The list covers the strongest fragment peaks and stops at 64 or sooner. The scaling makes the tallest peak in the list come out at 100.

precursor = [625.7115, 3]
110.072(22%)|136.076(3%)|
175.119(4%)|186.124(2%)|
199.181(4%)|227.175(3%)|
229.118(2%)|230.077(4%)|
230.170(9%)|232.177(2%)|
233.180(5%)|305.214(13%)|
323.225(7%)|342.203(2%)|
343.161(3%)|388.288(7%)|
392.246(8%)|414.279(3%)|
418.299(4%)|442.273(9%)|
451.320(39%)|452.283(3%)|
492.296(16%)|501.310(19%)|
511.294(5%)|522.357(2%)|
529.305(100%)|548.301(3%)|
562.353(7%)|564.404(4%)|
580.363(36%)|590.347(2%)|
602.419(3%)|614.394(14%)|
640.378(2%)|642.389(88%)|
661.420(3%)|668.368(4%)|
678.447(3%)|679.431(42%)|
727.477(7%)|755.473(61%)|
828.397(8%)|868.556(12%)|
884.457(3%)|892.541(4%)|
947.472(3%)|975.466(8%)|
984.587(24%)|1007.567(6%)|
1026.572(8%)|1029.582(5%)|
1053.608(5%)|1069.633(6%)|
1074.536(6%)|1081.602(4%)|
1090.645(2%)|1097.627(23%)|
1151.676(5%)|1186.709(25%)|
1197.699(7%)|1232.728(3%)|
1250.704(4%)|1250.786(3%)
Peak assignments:
451.320  y1
580.363  y2
679.431  y3
892.541  y5
1007.567  y6
392.246  b1
529.305  b2
642.389  b3
755.473  b4
868.556  b5
492.296  b6²⁺
1097.627  b7
562.353  y2-H2O
661.420  y3-H2O
511.294  b2-H2O
501.310  a2
614.394  a3
727.477  a4
1069.633  a7
199.181  internal IL-CO
227.175  internal IL
229.118  internal ID
230.077  internal DN
342.203  internal LID
343.161  internal IDN
110.072  Imm-H
305.214  whole tag
Likeliest peptide: (tmtpro)-SHILIDNVVEK(tmtpro), probability 99%
PTMs: a TMTpro tag on the N-terminus and a TMTpro tag on K11
Share of listed intensity explained: 73%
Backbone bonds with an ion: 10 of 10
Protein's organism: Python bivittatus
Precursor neutral mass: 1874.113 Da

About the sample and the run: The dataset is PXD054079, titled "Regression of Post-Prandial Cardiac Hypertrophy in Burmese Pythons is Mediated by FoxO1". The sample is from Python bivittatus. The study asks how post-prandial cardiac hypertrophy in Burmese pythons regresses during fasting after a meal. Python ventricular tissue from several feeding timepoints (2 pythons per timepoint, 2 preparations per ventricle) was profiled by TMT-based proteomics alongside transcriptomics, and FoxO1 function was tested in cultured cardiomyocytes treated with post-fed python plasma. Ventricle lysed in SDS buffer, reduced/alkylated, SP3 digestion with Lys-C/trypsin, TMTpro 16-plex labelling, high-pH reversed-phase fractionation into 12 fractions, nano C18 LC on Q Exactive HF-X, HCD MS2 data-dependent top-15. Sample details: material: heart ventricle tissue; mixed: pooled feeding timepoints (TMT multiplex). The protease here was trypsin. What were the spectra measured on? Q Exactive HF-X. Fragment m/z values are singly charged equivalents where a charge could be assigned, and as recorded otherwise.